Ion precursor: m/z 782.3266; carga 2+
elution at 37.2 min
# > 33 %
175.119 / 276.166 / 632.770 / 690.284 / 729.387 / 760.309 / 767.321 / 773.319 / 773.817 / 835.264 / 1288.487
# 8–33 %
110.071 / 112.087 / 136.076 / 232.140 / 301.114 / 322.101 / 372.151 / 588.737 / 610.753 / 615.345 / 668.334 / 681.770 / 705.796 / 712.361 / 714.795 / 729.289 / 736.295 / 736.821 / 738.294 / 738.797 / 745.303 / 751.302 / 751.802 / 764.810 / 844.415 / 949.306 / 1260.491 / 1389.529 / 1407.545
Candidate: SPDC(cam)THDNPLETR with a sodium ion in place of a proton (+21.982 Da) (unlocalised)
Posterior probability: 90%
Protein match: Sodium/potassium-transporting ATPase subunit alpha (ATP1A3, F1MR06); Position in protein: 232-244; Organism: Bos taurus; Measured neutral mass: 1562.639 Da
Assignments: 276.166 [y2]; 729.387 [y6]; 835.264 [b7]; 773.817 [prec-NH3²⁺]; 1288.487 [b11]; 175.119 [y1]; 773.319 [prec-H2O²⁺]; 690.284 [y11²⁺]; 712.361 [y6-NH3]; 615.345 [y5]; 681.770 [y11-NH3²⁺]; 1260.491 [a11]; 949.306 [b8]; 844.415 [y7]; 1389.529 [b12]; 112.087 [imm(R-NH3)]; 110.071 [imm(H)]; 322.101 [b3]

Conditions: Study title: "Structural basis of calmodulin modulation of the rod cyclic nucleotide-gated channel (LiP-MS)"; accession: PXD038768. Organism(s): Bos taurus. Sample conditions: material: rod outer segment membranes. Proteins were cut into peptides with trypsin. Acquired on Orbitrap Exploris 480 with HCD.